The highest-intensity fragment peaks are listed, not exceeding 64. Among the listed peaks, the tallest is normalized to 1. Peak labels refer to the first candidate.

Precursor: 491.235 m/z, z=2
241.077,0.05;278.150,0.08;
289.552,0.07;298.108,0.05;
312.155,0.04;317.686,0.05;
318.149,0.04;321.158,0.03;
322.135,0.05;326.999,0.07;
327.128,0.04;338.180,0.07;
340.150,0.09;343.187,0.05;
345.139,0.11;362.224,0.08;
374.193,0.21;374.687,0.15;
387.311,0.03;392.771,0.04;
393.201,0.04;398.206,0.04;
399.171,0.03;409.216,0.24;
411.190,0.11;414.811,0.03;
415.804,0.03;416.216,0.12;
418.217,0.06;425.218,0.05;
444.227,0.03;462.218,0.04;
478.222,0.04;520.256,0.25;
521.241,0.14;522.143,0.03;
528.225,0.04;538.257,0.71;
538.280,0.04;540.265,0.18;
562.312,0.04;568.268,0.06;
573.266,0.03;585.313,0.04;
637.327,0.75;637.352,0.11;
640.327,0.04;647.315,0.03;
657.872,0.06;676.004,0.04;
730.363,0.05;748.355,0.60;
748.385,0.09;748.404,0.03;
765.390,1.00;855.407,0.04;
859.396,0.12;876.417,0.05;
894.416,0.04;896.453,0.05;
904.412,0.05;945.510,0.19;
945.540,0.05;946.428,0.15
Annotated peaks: 321.158 y_2-NH3, 327.128 b_3-H2O, 338.180 y_2, 345.139 b_3, 374.193 y_6-H2O(2+), 374.687 y_6-NH3(2+), 409.216 y_3, 520.256 y_4-H2O, 521.241 y_4-NH3, 538.257 y_4, 637.327 y_5, 748.355 y_6-NH3, 765.390 y_6, 876.417 y_7-H2O, 894.416 y_7
Likeliest peptide: SEQVEAYR 99%
Elemental formula: C41H64N12O16; Theoretical neutral mass: 980.4563 Da; Bonds covered: 6 of 7; Protein: 2-polyprenylphenol 6-hydroxylase accessory protein ubiB (CCNA_03421, A0A0H3CD82); Protein positions: 325-332; Taxon: Caulobacter vibrioides; Measured neutral mass: 980.455 Da; Order taken from the database: Y7-R8

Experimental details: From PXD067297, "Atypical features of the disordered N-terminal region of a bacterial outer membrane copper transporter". Sample origin: Caulobacter vibrioides NA1000. Sample details: strain: NA1000; medium: PYE. Proteolysis: trypsin. The peptides were measured on timsTOF Pro.